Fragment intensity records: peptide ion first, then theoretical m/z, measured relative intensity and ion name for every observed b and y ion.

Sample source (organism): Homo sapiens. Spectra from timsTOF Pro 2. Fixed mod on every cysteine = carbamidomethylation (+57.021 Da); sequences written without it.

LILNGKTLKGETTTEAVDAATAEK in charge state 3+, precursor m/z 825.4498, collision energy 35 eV
340.259	55 [b3],
347.193	42 [y3],
402.709	16 [y8²⁺],
448.240	25 [y4],
454.302	28 [b4],
519.277	43 [y5],
553.272	61 [y11²⁺],
584.358	32 [b11²⁺],
590.314	29 [y6],
603.796	39 [y12²⁺],
634.882	52 [b12²⁺],
639.419	21 [b6],
685.406	85 [b13²⁺],
705.341	100 [y7],
735.930	25 [b14²⁺],
740.466	28 [b7],
747.352	41 [y15²⁺],
800.451	5 [b15²⁺],
804.410	99 [y8],
811.399	54 [y16²⁺],
835.970	55 [b16²⁺],
853.551	26 [b8],
867.941	41 [y17²⁺],
875.447	42 [y9],
885.504	34 [b17²⁺],
918.465	48 [y18²⁺],
943.017	8 [b18²⁺],
978.536	58 [b19²⁺],
981.646	15 [b9],
1004.490	25 [y10],
1011.023	27 [y20²⁺],
1014.055	38 [b20²⁺],
1064.578	24 [b21²⁺],
1068.045	10 [y21²⁺],
1105.537	40 [y11],
1124.587	44 [y22²⁺],
1164.618	36 [b23²⁺],
1167.710	33 [b11],
1206.585	27 [y12],
1268.757	32 [b12],
1307.633	29 [y13],
1369.805	11 [b13],
1493.697	23 [y15]

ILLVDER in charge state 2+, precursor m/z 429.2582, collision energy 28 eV
304.162	57 [y2],
419.188	61 [y3],
518.257	41 [y4],
631.341	86 [y5],
744.425	100 [y6]

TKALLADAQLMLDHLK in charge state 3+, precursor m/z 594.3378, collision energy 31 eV
260.197	30 [y2],
301.187	57 [b3],
357.213	46 [b7²⁺],
397.256	32 [y3],
414.271	34 [b4],
435.249	36 [y7²⁺],
456.761	57 [b9²⁺],
512.283	51 [y4],
513.303	19 [b10²⁺],
527.355	37 [b5],
592.311	4 [y10²⁺],
598.392	50 [b6],
625.367	47 [y5],
627.829	44 [y11²⁺],
684.371	46 [y12²⁺],
713.419	47 [b7],
740.913	36 [y13²⁺],
756.407	52 [y6],
784.456	36 [b8],
869.491	72 [y7],
912.515	100 [b9],
997.550	32 [y8],
1025.599	8 [b10],
1068.587	41 [y9],
1183.614	5 [y10],
1254.651	24 [y11],
1367.735	25 [y12]

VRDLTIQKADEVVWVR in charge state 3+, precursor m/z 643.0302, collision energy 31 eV
460.267	100 [y3],
477.790	42 [b8²⁺],
513.309	39 [b9²⁺],
551.306	39 [y9²⁺],
559.335	32 [y4],
570.822	28 [b10²⁺],
585.336	32 [b5],
658.404	12 [y5],
684.878	33 [b12²⁺],
698.420	39 [b6],
787.446	14 [y6],
826.478	12 [b7],
827.452	36 [b14²⁺],
836.457	27 [y14²⁺],
902.473	48 [y7],
954.573	20 [b8],
973.510	50 [y8],
1101.605	23 [y9],
1229.664	24 [y10]

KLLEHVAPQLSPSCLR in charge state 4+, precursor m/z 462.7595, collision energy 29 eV
242.186	8 [b2],
311.190	11 [b5²⁺],
316.663	18 [y5²⁺],
355.270	7 [b3],
360.724	14 [b6²⁺],
396.242	25 [b7²⁺],
444.769	6 [b8²⁺],
448.234	16 [y3],
484.313	13 [b4],
508.798	16 [b9²⁺],
535.266	40 [y4],
565.340	9 [b10²⁺],
614.329	6 [y11²⁺],
621.372	49 [b5],
632.318	100 [y5],
719.350	18 [y6],
720.440	9 [b6],
791.477	22 [b7],
1016.589	15 [b9],
1129.673	6 [b10]

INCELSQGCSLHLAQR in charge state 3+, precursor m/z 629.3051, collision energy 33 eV
228.134	18 [b2],
303.178	37 [y2],
312.682	3 [y5²⁺],
374.215	78 [y3],
388.165	32 [b3],
412.741	50 [y7²⁺],
487.299	100 [y4],
492.756	44 [y8²⁺],
517.208	37 [b4],
521.267	74 [y9²⁺],
585.296	32 [y10²⁺],
624.358	100 [y5],
628.812	99 [y11²⁺],
630.292	29 [b5],
685.354	98 [y12²⁺],
737.442	34 [y6],
749.875	30 [y13²⁺],
824.474	50 [y7],
829.891	80 [y14²⁺],
886.912	55 [y15²⁺],
984.504	27 [y8],
1041.526	60 [y9],
1169.584	32 [y10],
1256.616	16 [y11],
1369.700	3 [y12],
1399.609	15 [b12]

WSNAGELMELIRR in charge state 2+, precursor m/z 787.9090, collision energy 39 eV
274.119	98 [b2],
388.162	90 [b3],
459.199	56 [b4],
516.220	93 [b5],
557.388	100 [y4],
645.263	44 [b6],
686.431	67 [y5],
817.471	64 [y6],
889.387	24 [b8],
930.555	34 [y7],
1059.598	27 [y8],
1116.619	51 [y9],
1388.731	12 [y12],
1400.699	48 [b12]

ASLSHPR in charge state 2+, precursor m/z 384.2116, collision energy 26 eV
272.160	21 [b3],
272.172	13 [y2],
409.231	23 [y3],
496.251	29 [b5],
496.263	100 [y4],
609.347	44 [y5],
696.379	26 [y6]

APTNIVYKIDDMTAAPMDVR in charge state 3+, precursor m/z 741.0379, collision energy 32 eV
270.145	18 [b3],
274.187	28 [y2],
309.157	68 [y5²⁺],
344.676	43 [y6²⁺],
380.195	36 [y7²⁺],
384.188	26 [b4],
389.214	18 [y3],
430.718	52 [y8²⁺],
444.253	52 [b8²⁺],
496.239	43 [y9²⁺],
497.272	40 [b5],
500.795	29 [b9²⁺],
520.255	29 [y4],
558.308	26 [b10²⁺],
596.340	49 [b6],
615.822	28 [b11²⁺],
617.308	100 [y5],
681.342	24 [b12²⁺],
688.345	52 [y6],
731.855	53 [y13²⁺],
731.866	39 [b13²⁺],
759.382	84 [y7],
759.404	42 [b7],
767.385	34 [b14²⁺],
802.903	43 [b15²⁺],
813.387	25 [y14²⁺],
860.429	47 [y8],
862.921	18 [y15²⁺],
887.499	17 [b8],
919.463	14 [y16²⁺],
974.463	30 [b18²⁺],
976.484	33 [y17²⁺],
991.470	13 [y9],
1000.583	10 [b9],
1027.008	31 [y18²⁺],
1075.535	19 [y19²⁺],
1106.497	11 [y10],
1115.609	3 [b10],
1221.524	7 [y11],
1230.636	12 [b11],
1334.608	24 [y12],
1462.703	8 [y13]

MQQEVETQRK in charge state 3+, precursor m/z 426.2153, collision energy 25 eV
260.106	54 [b2],
266.664	37 [y4²⁺],
303.214	41 [y2],
380.719	31 [y6²⁺],
388.165	40 [b3],
431.272	22 [y3],
445.241	54 [y7²⁺],
509.270	50 [y8²⁺],
517.208	57 [b4],
532.320	41 [y4],
573.299	54 [y9²⁺],
661.363	100 [y5],
760.431	42 [y6],
889.474	37 [y7],
1017.532	22 [y8]

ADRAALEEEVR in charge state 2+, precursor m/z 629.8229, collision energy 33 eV
274.187	61 [y2],
343.172	43 [b3],
403.230	55 [y3],
414.210	73 [b4],
485.247	27 [b5],
532.273	40 [y4],
598.331	25 [b6],
661.315	54 [y5],
727.373	43 [b7],
774.399	52 [y6],
845.436	100 [y7],
856.416	32 [b8],
916.473	82 [y8],
985.458	46 [b9],
1084.527	29 [b10]

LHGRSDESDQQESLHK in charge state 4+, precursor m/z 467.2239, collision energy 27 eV
276.156	45 [b5²⁺],
284.172	100 [y2],
333.670	23 [b6²⁺],
397.256	22 [y3],
398.191	56 [b7²⁺],
464.273	35 [b4],
484.288	17 [y4],
499.220	65 [b9²⁺],
551.305	29 [b5],
563.250	53 [b10²⁺],
613.330	66 [y5],
627.279	75 [b11²⁺],
666.332	11 [b6],
741.389	33 [y6],
795.374	49 [b7],
882.406	20 [b8],
997.433	28 [b9],
1125.492	13 [b10]